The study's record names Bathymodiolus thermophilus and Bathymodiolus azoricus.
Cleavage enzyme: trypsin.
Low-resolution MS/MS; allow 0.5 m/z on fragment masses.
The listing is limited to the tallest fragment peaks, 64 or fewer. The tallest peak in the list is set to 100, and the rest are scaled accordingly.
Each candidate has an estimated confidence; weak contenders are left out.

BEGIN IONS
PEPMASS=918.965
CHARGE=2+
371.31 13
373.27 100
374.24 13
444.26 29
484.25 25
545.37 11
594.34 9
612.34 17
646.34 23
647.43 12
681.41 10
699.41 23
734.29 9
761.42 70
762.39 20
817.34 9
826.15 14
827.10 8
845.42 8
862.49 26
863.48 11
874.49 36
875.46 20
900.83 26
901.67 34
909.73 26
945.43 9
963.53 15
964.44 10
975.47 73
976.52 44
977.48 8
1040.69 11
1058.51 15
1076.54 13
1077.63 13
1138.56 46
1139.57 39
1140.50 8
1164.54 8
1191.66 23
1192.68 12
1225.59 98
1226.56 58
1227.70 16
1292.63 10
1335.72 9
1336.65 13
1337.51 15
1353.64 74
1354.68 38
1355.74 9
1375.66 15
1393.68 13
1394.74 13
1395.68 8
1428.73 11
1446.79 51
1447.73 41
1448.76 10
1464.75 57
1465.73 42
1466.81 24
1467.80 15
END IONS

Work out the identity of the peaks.
y3: 373.27
y4: 444.26
y5: 545.37
y6: 646.34
y7: 761.42
y8: 874.49
y9: 975.47
y10: 1138.56
y11: 1225.59
y12: 1353.64
y13: 1466.81
y15(2+): 826.15
b4: 371.31
b5: 484.25
b6: 612.34
b7: 699.41
b8: 862.49
b9: 963.53
b10: 1076.54
b11: 1191.66
b12: 1292.63
b13: 1393.68
b14: 1464.75
y12-H2O: 1335.72
y12-NH3: 1336.65
b6-H2O: 594.34
b7-H2O: 681.41
b8-NH3: 845.42
b9-H2O: 945.43
b10-H2O: 1058.51
b13-H2O: 1375.66
b14-H2O: 1446.79
y3 13C: 374.24
y6 13C: 647.43
y7 13C: 762.39
b8 13C: 863.48
y8 13C: 875.46
b9 13C: 964.44
y9 13C: 976.52
y10 13C: 1139.57
b11 13C: 1192.68
y11 13C: 1226.56
y12 13C: 1354.68
b13 13C: 1394.74
b14-H2O 13C: 1447.73
b14 13C: 1465.73
y13 13C: 1467.80

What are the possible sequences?
GEIALQSYTLDTTAPEK 0.99

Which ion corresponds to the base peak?
m/z 373.27 = y3; the last 3 residues (PEK), charge 1+.